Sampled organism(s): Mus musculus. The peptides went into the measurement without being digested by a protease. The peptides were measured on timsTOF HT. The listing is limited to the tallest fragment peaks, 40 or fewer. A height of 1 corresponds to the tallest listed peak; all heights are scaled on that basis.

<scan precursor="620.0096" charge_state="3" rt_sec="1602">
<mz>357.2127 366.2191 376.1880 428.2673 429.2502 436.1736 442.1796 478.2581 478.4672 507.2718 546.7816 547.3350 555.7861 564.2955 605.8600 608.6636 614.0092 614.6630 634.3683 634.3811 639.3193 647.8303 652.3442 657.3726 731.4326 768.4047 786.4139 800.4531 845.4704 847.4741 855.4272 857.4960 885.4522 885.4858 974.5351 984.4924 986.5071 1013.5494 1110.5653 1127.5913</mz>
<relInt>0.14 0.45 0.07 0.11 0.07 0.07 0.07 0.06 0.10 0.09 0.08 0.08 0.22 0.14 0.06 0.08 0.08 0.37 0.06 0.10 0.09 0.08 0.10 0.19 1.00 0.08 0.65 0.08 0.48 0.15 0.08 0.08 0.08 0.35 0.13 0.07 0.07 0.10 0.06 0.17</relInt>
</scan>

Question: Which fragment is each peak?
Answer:
- 634.3811: y6
- 731.4326: y7
- 366.2191: y7++
- 845.4704: y8
- 428.2673: b3
- 657.3726: b5
- 786.4139: b6
- 885.4858: b7
- 1013.5494: b8
- 507.2718: b8++
- 1127.5913: b9
- 564.2955: b9++
- 357.2127: y7-H2O++
- 478.2581: y9-H2O++
- 768.4047: b6-H2O
- 1110.5653: b9-NH3
- 555.7861: b9-NH3++
- 647.8303: b11-NH3++
- 614.0092: p-H2O+++

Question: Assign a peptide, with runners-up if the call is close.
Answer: KWLQTEVQNPSVTSKI (99%)

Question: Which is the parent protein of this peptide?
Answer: Bifunctional epoxide hydrolase 2 (Ephx2, P34914), residues 539 to 554.